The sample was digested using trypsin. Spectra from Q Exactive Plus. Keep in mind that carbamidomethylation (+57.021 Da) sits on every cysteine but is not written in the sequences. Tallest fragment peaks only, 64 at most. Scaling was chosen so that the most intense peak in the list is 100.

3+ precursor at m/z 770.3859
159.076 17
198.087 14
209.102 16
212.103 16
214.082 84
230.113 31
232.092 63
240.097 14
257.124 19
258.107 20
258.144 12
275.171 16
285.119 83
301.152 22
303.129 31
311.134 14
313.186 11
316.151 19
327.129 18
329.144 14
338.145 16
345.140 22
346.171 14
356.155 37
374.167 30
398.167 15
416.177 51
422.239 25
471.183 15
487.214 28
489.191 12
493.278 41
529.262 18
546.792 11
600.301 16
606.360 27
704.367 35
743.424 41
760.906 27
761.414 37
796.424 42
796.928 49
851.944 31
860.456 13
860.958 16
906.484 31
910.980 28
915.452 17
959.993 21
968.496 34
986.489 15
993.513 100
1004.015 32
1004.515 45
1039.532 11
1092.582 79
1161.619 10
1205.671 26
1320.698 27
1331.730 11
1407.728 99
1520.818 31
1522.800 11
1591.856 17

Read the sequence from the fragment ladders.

Since the precursor at m/z 770.3859 has charge 3+, its neutral mass is 2308.136 Da.

y ladder from the C-terminus, baseline water + proton = 19.018:
y2 275.171: +256.153 = possibly K + Q
y3 422.239: +147.068 = F
y4 493.278: +71.039 = A
y5 606.360: +113.082 = L/I
y6 743.424: +137.064 = H
y7 906.484: +163.060 = Y
y8 993.513: +87.029 = S
y9 1092.582: +99.069 = V
y10 1205.671: +113.089 = L/I
y11 1320.698: +115.027 = D
y12 1407.728: +87.030 = S
y13 1520.818: +113.090 = L/I
y14 1591.856: +71.038 = A
Last y ion to MH+: 717.29 = a gap (residues unknown)

Here is the b series, read from the N-terminus and starting from a proton (1.007):
b? 232.092: +231.085 = possibly A + C(+57.02)
b? 303.129: +71.037 = A
b? 374.167: +71.038 = A
b? 489.191: +115.024 = D

Between the cleavages of b 489.191 and y 1591.856, by the precursor mass: 229.10 = possibly Q + T

These singly charged ions give only part of the sequence: [231.085]AAD[229.10]ALSDLVSYHLAF[256.153]. L is written for L/I.

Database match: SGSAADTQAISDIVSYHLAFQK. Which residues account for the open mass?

Gap 231.085 -> SGS (231.086)
Gap 229.10 -> TQ (229.106)
Gap 256.153 -> QK (256.154)
Calculated mass 2308.134 Da; observed 2308.136 Da.

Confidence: firm, 99%
Peak assignments: [(159.076, "int. SA"), (212.103, "int. TQ-H2O"), (214.082, "b3-H2O+"), (230.113, "int. TQ"), (232.092, "b3+"), (258.107, "int. AAD"), (258.144, "y2-NH3+"), (275.171, "y2+"), (285.119, "b4-H2O+"), (301.152, "int. TQA"), (303.129, "b4+"), (313.186, "int. QAI"), (316.151, "int. ISD"), (327.129, "int. DTQ-H2O"), (345.140, "int. DTQ"), (346.171, "a5+"), (356.155, "b5-H2O+"), (374.167, "b5+"), (416.177, "int. ADTQ"), (422.239, "y3+"), (471.183, "b6-H2O+"), (489.191, "b6+"), (493.278, "y4+"), (546.792, "y9++"), (606.360, "y5+"), (704.367, "y12++"), (743.424, "y6+"), (760.906, "y13++"), (761.414, "y13++ 13C"), (796.424, "y14++"), (796.928, "y14++ 13C"), (851.944, "y15-NH3++"), (860.456, "y15++"), (860.958, "y15++ 13C"), (906.484, "y7+"), (910.980, "y16++"), (959.993, "y17-NH3++"), (968.496, "y17++"), (993.513, "y8+"), (1004.015, "y18++"), (1004.515, "y18++ 13C"), (1039.532, "y19++"), (1092.582, "y9+"), (1205.671, "y10+"), (1320.698, "y11+"), (1407.728, "y12+"), (1520.818, "y13+"), (1591.856, "y14+")]